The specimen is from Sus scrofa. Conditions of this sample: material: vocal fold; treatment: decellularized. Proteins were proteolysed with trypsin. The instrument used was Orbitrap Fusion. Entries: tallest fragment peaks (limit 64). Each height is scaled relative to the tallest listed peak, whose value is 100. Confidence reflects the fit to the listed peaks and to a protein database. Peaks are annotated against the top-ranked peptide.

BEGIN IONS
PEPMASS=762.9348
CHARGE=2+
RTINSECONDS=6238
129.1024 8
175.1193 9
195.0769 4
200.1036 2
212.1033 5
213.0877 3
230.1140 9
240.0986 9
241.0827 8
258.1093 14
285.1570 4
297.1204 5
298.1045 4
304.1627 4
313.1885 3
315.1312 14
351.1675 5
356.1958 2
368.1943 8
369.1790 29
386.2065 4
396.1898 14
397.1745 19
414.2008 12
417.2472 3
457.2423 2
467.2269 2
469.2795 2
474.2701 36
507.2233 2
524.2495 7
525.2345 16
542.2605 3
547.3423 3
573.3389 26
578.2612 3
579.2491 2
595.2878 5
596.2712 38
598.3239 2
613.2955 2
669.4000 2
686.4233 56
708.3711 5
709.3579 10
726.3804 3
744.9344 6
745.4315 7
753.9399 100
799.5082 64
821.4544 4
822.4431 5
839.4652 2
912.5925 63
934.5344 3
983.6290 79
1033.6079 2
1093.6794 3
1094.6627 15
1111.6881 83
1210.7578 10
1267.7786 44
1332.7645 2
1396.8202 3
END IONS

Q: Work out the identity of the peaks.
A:
y1	175.1193
QA internal	200.1036
a2	230.1140
b2-H2O	240.0986
b2-NH3	241.0827
b2	258.1093
GVQ internal	285.1570
b3-H2O	297.1204
b3-NH3	298.1045
y2	304.1627
QAL internal	313.1885
b3	315.1312
GVQA internal	356.1958
a4	386.2065
b4-H2O	396.1898
b4-NH3	397.1745
b4	414.2008
y3	417.2472
y4-NH3	457.2423
y4	474.2701
b5-H2O	524.2495
b5-NH3	525.2345
b5	542.2605
y10-H2O++	547.3423
y5	573.3389
b6-H2O	595.2878
b6-NH3	596.2712
b6	613.2955
y6-NH3	669.4000
y6	686.4233
b7-H2O	708.3711
b7-NH3	709.3579
b7	726.3804
p-H2O++	753.9399
y7	799.5082
b8-H2O	821.4544
b8-NH3	822.4431
b8	839.4652
y8	912.5925
b9-H2O	934.5344
y9	983.6290
b10-H2O	1033.6079
y10-H2O	1093.6794
y10-NH3	1094.6627
y10	1111.6881
y11	1210.7578
y12	1267.7786
b13-H2O	1332.7645
y13	1396.8202

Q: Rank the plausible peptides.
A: QEGVQALILVGLER
Confidence: 90%

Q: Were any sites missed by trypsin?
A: Zero.